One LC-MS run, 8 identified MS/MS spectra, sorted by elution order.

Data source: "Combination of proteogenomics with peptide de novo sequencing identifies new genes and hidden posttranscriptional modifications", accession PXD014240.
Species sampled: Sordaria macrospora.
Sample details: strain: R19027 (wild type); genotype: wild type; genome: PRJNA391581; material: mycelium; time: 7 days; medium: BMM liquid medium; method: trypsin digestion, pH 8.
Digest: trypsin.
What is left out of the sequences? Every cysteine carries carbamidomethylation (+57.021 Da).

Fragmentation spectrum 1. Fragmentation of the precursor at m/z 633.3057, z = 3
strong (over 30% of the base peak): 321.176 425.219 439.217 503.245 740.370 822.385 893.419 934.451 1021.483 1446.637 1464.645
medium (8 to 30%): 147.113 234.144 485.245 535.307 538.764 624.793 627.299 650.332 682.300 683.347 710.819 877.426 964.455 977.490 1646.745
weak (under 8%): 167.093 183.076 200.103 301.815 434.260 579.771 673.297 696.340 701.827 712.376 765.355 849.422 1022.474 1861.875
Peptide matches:
#1 (ac)-SAQRPTGHGAAGDDTLSSK: 0.99
Error: +1.4 ppm | From protein: GPI transamidase component PIG-S (SMACR_07433, A0A8S8ZIJ8)
Fragment assignments: b9 934.451; b7 740.370; y11 1021.483; y9 893.419; b8 2+ 439.217; b15-H2O 1446.637; y8 822.385; b10 2+ 503.245; b15 1464.645; y3 321.176; b14 2+ 682.300; p-H2O 3+ 627.299; b11 2+ 538.764; y2 234.144; b17-H2O 1646.745; y10 964.455; b4 485.245; y5 535.307; b8 877.426; y1 147.113; b13 2+ 624.793; y6 650.332; b6 683.347; y12 2+ 579.771; y4 434.260; a7 712.376; b2-H2O 183.076; y7 765.355; int AQ 200.103; b14-H2O 2+ 673.297

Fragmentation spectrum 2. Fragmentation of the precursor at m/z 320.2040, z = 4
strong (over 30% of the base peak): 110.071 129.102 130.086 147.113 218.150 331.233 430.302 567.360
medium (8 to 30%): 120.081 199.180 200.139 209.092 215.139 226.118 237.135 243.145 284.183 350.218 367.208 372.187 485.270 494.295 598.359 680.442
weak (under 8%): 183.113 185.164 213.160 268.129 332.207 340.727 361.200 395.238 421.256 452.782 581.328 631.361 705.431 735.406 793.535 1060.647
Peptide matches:
#1 LNKELIHVLAK: 0.99
Error: +0.1 ppm | From protein: Phosphoribosylformylglycinamidine synthase (SMACR_03769, A0A8S8ZIR4)
Fragment assignments: H immonium 110.071; y1-H2O 129.102; y1 147.113; y3 331.233; y1-NH3 130.086; y2 218.150; y4 430.302; y5 567.360; y5 2+ 284.183; int NK 243.145; b5 598.359; int HV 237.135; int IHV 350.218; b4 485.270; y6 680.442; a2 200.139; int NKE 372.187; int HVLA 421.256; int VL-CO 185.164; y6-NH3 2+ 332.207; y8-H2O 2+ 452.782; int VL 213.160; b9 1060.647; b5-NH3 581.328; y7 793.535; y6 2+ 340.727

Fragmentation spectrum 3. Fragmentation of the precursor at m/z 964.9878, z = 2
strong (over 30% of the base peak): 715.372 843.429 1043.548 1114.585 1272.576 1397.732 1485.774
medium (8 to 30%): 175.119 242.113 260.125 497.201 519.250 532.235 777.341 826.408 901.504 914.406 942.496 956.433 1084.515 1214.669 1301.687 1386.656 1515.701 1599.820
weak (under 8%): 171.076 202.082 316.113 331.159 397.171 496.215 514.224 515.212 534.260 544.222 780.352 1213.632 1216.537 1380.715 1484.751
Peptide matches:
#1 TSAANSPSVATVQPVSQER: 0.99
Error: +0.6 ppm | From protein: General negative regulator of transcription subunit (SMACR_06280, A0A8S9A038)
Fragment assignments: y13 1397.732; y6 715.372; y10 1114.585; y7 843.429; y9 1043.548; y8 942.496; y4 519.250; b3-H2O 242.113; b6 532.235; b3 260.125; y7-NH3 826.408; y1 175.119; y14 1484.751; b4 331.159; b6-H2O 514.224; b6-NH3 515.212; int NS 202.082; y13-NH3 1380.715; b2-H2O 171.076
Looks chimeric with: EGEVEIGMGIHNEQGSSR/2 at m/z 964.94, with b3 316.113; y5 534.260; b5 544.222; y7 777.341; y8 914.406; y10 1084.515; y12 1272.576

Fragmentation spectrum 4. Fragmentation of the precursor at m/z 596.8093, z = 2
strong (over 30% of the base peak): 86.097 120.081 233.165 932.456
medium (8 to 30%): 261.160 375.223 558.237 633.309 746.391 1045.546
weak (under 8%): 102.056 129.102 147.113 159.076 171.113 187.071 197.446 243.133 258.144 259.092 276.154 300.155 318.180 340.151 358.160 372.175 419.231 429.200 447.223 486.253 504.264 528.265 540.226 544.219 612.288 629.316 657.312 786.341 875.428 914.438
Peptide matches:
#1 FLGEIEEVEK: 0.99
Error: +1.4 ppm | From protein: Aldolase (SMACR_07611, A0A8S9A0F1)
Fragment assignments: a2 233.165; y8 932.456; F immonium 120.081; L/I immonium 86.097; b2 261.160; y6 746.391; y5 633.309; y3 375.223; y9 1045.546; y4 504.264; int LGE 300.155; y7 875.428; y2 276.154; y1 147.113; int EIE 372.175; y2-H2O 258.144; int EI 243.133; b3 318.180; int GE 187.071; int GEIE 429.200; int EEV 358.160; int EE 259.092; int LG 171.113; b4 447.223; E immonium 102.056; y4-H2O 486.253; y1-H2O 129.102; a4 419.231; int GE-CO 159.076; y8-H2O 914.438; int EEV-H2O 340.151

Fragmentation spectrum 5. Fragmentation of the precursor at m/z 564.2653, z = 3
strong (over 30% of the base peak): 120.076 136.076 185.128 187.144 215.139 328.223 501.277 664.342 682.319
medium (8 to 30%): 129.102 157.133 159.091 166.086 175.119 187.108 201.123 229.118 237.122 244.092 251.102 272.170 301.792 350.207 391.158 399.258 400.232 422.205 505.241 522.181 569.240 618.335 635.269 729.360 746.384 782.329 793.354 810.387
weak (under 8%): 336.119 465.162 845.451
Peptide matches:
#1 IDYNEFVQLM(ox)M(ox)QK: 0.99
Error: -0.1 ppm | From protein: Calmodulin (SMACR_04466, A0A8S8ZUQ1)
Fragment assignments: Y immonium 136.076; y5 682.319; b2 229.118; a2 201.123; y4 569.240; y6 810.387; b5 635.269; y4-CH4SO 505.241; y6-CH4SO 746.384; y6-NH3 793.354; b6 782.329; y1-H2O 129.102; int DYNE 522.181; y3 422.205; int NEF 391.158; y7-CH4SO 845.451

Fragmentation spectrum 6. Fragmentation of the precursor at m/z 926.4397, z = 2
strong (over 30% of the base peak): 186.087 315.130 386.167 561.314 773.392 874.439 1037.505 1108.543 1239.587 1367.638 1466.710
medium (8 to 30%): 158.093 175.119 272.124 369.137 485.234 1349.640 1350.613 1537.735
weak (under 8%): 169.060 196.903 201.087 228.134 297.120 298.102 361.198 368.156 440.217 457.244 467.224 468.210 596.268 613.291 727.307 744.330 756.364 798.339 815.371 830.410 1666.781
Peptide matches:
#1 NAEAVQMAYTPDSIWR: 0.99
Error: +1.5 ppm | From protein: DUF1348-domain-containing protein (SMACR_02881, A0A8S8ZS58)
Fragment assignments: y11 1367.638; y9 1108.543; y10 1239.587; y8 1037.505; y6 773.392; b4 386.167; y7 874.439; y4 561.314; b2 186.087; b3 315.130; y12 1466.710; y11-NH3 1350.613; y13 1537.735; b5 485.234; y11-H2O 1349.640; b4-NH3 369.137; a2 158.093; y1 175.119; int AEA 272.124; int AE 201.087; b7 744.330; b6 613.291; y2 361.198; b5-NH3 468.210; b3-NH3 298.102; b2-NH3 169.060; b8-NH3 798.339; b4-H2O 368.156; y6-NH3 756.364; int VQ 228.134; b5-H2O 467.224; b6-NH3 596.268; y14 1666.781; b3-H2O 297.120; b7-NH3 727.307; b8 815.371

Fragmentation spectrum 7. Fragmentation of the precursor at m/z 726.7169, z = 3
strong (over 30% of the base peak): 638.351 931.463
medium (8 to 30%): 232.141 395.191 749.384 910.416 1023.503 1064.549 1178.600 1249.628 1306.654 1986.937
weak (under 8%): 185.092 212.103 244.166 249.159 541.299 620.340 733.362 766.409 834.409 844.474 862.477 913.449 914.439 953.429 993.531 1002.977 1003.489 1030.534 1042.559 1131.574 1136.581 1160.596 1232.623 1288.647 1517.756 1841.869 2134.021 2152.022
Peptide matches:
#1 VPDLPADSDLIYLQPPAEPK: 0.90
Error: +1.5 ppm | From protein: Mediator of RNA polymerase II transcription subunit 7 (SMACR_06969, A0A8S8ZFD8)
Fragment assignments: y6 638.351; b10 1023.503; int PPAE 395.191; b9 910.416; y7-NH3 749.384; y2 244.166; b11 1136.581; y9 1042.559; y5 541.299; y6-H2O 620.340; y7 766.409

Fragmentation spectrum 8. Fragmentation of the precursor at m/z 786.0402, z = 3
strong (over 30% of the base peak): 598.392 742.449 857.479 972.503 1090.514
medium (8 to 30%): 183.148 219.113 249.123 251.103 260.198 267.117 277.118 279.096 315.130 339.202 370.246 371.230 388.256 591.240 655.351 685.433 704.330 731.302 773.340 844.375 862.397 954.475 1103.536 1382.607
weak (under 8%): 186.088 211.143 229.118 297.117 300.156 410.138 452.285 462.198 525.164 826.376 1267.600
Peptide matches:
#1 FEGQELSAIDYMDDGSPIQLK: 0.99
Error: +2.0 ppm | From protein: 5-oxoprolinase (SMACR_03136, A0A8S8ZXX1)
Fragment assignments: y9 972.503; y5 598.392; y7 742.449; y8 857.479; b10 1090.514; int PIQ 339.202; y10 1103.536; b8 862.397; y3 388.256; int DY-CO 251.103; y6 685.433; y3-NH3 371.230; b2 277.118; b6 704.330; y3-H2O 370.246; y9-H2O 954.475; int PI-CO 183.148; b7-H2O 773.340; y2 260.198; int EGQ 315.130; b8-H2O 844.375; int DY 279.096; b5 591.240; a2 249.123; int DYM 410.138; int ID 229.118; int PIQL 452.285; b4 462.198; int AID 300.156; int GQ 186.088; int PI 211.143; int DYMD 525.164